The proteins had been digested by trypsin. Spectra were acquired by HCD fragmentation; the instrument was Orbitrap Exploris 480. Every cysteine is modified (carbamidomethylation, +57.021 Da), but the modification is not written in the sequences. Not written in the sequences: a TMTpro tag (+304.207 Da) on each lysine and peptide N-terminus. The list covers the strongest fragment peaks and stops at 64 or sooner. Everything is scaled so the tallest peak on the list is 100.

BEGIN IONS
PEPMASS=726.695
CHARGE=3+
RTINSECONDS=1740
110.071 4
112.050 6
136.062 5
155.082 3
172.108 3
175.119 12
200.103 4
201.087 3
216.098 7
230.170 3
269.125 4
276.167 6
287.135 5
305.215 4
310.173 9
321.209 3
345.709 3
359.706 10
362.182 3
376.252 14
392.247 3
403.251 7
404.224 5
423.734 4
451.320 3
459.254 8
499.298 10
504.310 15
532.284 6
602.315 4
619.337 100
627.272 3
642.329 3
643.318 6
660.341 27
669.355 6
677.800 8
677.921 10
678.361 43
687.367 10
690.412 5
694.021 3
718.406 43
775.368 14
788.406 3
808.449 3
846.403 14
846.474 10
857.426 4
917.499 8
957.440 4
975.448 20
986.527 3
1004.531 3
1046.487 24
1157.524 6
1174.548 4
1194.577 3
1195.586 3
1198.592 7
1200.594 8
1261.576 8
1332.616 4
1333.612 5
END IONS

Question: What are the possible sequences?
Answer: AQDVQASQAEADQQQTR (confidence 0.99)

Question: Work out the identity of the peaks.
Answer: 172.11 internal QA-28, 175.12 y1, 200.10 internal QA, 201.09 internal AE, 216.10 internal SQ, 269.13 internal QAS-18, 276.17 y2, 287.14 internal QAS, 305.22 cleaved tag, 376.25 b1, 404.22 y3, 504.31 b2, 532.28 y4, 602.32 b3-17, 619.34 b3, 642.33 y5-18, 643.32 y5-17, 660.34 y5, 690.41 a4, 718.41 b4, 775.37 y6, 846.40 y7, 917.50 b6, 957.44 y8-18, 975.45 y8, 986.53 b7-18, 1004.53 b7, 1046.49 y9, 1157.52 y10-17, 1174.55 y10, 1261.58 y11, 1332.62 y12, 1333.61 y12 isotope

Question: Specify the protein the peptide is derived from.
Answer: Ribosome-binding protein 1 (RRBP1, Q9P2E9), residues 972 to 988.

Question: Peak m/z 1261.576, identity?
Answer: At m/z 1261.576: y11, corresponding to the last 11 residues (SQAEADQQQTR), charge 1+.

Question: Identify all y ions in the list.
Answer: y1, y2, y3, y4, y5, y6, y7, y8, y9, y10, y11 and y12.

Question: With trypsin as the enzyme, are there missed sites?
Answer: Zero.